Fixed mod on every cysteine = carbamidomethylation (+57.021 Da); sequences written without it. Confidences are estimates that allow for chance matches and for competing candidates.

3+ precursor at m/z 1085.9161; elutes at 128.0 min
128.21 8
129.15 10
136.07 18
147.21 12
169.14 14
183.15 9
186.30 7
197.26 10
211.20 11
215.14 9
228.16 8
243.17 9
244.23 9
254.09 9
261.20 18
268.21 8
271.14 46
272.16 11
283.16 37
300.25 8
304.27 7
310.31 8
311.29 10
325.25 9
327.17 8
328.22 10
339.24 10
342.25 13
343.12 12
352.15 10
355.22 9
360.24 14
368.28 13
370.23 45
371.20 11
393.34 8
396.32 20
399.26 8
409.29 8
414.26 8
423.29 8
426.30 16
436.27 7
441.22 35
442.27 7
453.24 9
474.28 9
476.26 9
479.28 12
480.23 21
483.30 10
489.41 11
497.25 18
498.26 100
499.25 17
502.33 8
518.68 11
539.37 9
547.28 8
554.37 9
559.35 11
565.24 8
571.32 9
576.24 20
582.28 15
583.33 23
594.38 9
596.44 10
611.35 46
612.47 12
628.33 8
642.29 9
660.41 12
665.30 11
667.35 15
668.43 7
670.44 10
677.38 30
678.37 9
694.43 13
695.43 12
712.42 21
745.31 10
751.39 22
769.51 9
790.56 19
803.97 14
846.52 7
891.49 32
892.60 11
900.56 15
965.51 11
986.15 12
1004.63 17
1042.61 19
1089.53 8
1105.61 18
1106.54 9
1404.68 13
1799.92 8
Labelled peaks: 128.21 -> a1, 129.15 -> y1-H2O, 136.07 -> imm. Y, 147.21 -> y1, 243.17 -> a2 or y2-H2O, 261.20 -> y2, 271.14 -> b2, 339.24 -> y6++, 342.25 -> a3 or y3-H2O, 352.15 -> b3-H2O, 360.24 -> y3, 370.23 -> b3, 371.20 -> b3 iso1, 423.29 -> b4-H2O, 441.22 -> b4, 442.27 -> b4 iso1, 480.23 -> b5-H2O, 489.41 -> y4, 498.26 -> b5, 499.25 -> b5 iso1, 576.24 -> y5, 583.33 -> a6, 611.35 -> b6, 612.47 -> b6 iso1, 677.38 -> y6, 678.37 -> y6 iso1, 694.43 -> b7-H2O, 712.42 -> b7, 751.39 -> b8-H2O, 769.51 -> b8, 790.56 -> y7, 803.97 -> b17-H2O++, 891.49 -> y8, 892.60 -> y8 iso1, 900.56 -> y17++, 965.51 -> b10, 1004.63 -> y9, 1089.53 -> b12-H2O, 1105.61 -> y10, 1106.54 -> y10 iso1, 1404.68 -> y13, 1799.92 -> y17
Match: (ac)-LDVAGITGPVAAYSVPANIGELTLTLTSEVNK 90%
PTMs: acetylation on the N-terminus | Calculated monoisotopic mass: 3254.7286 Da | Bonds covered: 20 of 31

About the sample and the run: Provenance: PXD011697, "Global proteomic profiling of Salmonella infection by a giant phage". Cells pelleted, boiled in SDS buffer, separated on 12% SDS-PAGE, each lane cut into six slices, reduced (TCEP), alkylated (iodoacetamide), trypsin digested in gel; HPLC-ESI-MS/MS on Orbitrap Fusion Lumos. The sample: organism: Salmonella enterica serovar Typhimurium; material: cells; medium: M9CA medium with glucose. Protein digestion was performed with trypsin. The mass spectrometer used for acquisition was Orbitrap Fusion Lumos. Fragments were measured at unit resolution, so match them within 0.5 m/z.